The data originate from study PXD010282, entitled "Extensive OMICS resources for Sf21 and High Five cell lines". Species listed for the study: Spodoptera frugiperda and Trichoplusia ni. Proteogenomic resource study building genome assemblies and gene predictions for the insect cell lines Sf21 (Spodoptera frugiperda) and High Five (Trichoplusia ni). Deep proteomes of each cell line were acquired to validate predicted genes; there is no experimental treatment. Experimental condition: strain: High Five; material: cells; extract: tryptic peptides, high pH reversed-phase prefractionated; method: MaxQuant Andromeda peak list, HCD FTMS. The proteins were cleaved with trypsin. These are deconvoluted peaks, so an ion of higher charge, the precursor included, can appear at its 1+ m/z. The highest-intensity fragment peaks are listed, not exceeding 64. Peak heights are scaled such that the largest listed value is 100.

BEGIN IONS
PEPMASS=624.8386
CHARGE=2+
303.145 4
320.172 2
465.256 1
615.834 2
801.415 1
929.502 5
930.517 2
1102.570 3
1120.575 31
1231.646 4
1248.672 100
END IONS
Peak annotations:
* 303.145 = b2-NH3
* 320.172 = b2
* 465.256 = y8++
* 615.834 = parent-H2O++
* 929.502 = y8
* 1102.570 = b9
* 1248.672 = parent
Peptide: YRPETEAVRK
Estimated confidence: weak, 60%